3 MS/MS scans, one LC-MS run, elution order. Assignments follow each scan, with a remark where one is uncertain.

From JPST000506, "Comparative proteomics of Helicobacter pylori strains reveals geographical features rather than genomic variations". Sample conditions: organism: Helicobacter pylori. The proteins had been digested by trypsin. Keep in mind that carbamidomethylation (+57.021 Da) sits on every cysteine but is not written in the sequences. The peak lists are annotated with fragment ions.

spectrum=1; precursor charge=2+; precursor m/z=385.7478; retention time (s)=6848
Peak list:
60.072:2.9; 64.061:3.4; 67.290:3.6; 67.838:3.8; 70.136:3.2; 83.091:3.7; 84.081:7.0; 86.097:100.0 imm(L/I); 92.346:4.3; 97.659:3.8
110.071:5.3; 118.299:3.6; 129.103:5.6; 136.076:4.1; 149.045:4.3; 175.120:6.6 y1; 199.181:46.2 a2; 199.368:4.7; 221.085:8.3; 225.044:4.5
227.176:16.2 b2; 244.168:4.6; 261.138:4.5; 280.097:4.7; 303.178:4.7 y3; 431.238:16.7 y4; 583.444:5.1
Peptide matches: {"IIIQGAR": "about even, 50%"}

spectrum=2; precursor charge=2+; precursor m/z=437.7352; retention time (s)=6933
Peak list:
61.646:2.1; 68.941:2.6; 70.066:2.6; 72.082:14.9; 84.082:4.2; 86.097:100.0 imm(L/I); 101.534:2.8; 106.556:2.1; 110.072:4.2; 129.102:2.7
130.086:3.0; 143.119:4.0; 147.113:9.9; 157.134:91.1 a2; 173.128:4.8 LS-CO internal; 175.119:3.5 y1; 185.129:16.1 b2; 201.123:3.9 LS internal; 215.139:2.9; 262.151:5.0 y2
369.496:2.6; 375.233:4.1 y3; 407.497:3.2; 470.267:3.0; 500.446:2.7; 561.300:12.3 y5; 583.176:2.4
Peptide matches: {"AIEGELSR": "more likely than not, 75%"}

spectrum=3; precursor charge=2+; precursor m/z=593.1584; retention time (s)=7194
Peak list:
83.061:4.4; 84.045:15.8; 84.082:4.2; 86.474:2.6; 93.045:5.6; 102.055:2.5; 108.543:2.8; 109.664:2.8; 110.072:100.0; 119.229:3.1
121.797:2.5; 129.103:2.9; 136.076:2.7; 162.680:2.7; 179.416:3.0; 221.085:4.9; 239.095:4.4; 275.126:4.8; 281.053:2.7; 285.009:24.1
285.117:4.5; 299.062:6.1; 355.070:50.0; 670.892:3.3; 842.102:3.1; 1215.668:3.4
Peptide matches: unidentified